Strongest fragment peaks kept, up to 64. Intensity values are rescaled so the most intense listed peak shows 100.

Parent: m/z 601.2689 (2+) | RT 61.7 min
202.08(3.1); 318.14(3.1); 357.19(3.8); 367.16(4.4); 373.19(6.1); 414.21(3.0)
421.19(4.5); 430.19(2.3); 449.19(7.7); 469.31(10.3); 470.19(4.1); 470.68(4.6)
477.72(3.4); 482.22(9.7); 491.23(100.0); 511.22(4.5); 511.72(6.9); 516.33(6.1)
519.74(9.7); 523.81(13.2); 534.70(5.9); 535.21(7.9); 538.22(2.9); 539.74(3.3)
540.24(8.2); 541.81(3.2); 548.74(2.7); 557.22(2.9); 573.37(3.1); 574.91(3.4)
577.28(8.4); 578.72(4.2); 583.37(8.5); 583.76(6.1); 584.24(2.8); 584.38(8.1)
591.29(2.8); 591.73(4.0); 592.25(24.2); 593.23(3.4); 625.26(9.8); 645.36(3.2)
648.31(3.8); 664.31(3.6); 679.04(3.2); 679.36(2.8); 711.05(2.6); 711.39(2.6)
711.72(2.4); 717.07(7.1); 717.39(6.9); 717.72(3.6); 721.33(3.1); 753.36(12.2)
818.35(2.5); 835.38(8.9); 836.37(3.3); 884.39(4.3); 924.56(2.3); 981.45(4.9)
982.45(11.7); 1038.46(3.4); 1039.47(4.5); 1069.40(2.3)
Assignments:
ion	m/z
y4	367.16
y6 +GN	538.22
y7 +S	625.26
y8 +K	753.36
y9 +M	884.39
y10 +P	981.45
y10²⁺	491.23
y11 +G	1038.46
y11²⁺	519.74
b3 +YGP	318.14
b4 +M	449.19
b5 +K	577.28
b6 +S	664.31
b7 +G	721.33
b8 +N	835.38
b9 +F	982.45
b10 +G	1039.47
b11²⁺ +G	548.74
y10-H2O²⁺	482.22
b8-NH3	818.35
b10-H2O²⁺	511.22
b10-NH3²⁺	511.72
b11-H2O²⁺	539.74
b11-NH3²⁺	540.24
a4	421.19
internal-PMK	357.19
Candidate peptides:
- YGPMKSGNFGGS (firm, 99%)
Mods: none
Molecular formula: C52H76N14O17S
Calculated mass: 1200.5234 Da
Mass error: -0.1 ppm
Backbone bonds with an ion: 11 of 11
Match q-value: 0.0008
Organism: Homo sapiens
Precursor neutral mass: 1200.523 Da
Residues whose order the peaks leave open: none

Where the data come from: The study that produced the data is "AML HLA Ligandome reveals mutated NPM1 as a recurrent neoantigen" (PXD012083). The sample is from Homo sapiens. The sample: material: peripheral blood mononuclear cells; clinical group: acute myeloid leukemia; extract: HLA-bound peptides (immunoprecipitation). Undigested sample; no protease applied. Fragmentation = CID.